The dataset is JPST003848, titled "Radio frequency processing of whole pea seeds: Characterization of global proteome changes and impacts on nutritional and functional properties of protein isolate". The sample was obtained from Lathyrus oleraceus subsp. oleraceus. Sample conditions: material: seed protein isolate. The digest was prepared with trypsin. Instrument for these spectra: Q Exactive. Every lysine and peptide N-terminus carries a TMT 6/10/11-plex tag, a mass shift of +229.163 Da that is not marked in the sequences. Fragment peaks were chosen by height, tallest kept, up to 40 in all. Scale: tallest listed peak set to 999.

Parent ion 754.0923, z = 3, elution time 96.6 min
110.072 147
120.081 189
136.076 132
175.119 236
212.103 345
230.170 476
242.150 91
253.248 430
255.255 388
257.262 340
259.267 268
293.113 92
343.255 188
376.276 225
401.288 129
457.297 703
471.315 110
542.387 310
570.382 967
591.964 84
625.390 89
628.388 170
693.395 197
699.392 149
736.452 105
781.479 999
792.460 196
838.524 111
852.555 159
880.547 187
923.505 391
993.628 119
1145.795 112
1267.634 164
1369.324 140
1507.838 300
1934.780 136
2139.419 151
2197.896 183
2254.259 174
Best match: LNLPNVLQTDMVYELLR
Match confidence: almost certain
Modified residues: only the fixed ones
Molecular formula: C99[13C]4H171N24[15N]O29S
Calculated monoisotopic mass: 2259.2500 Da
Precursor error: +2.3 ppm
Share of listed intensity explained: 60%
Protein match: 2-phosphoglycerate kinase (KIW84_074827, A0A9D4VTU7)
Position in protein: 163-179
Assignments: 136.08 is immonium Y | 175.12 is y1 | 212.10 is internal PN | 230.17 is cleaved tag | 242.15 is internal LQ | 293.11 is internal YE | 343.26 is b1 | 401.29 is y3 | 457.30 is b2 | 542.39 is a3 | 570.38 is b3 | 693.40 is y5 | 781.48 is b5 | 792.46 is y6 | 852.56 is a6 | 880.55 is b6 | 923.51 is y7 | 993.63 is b7 | 1267.63 is y10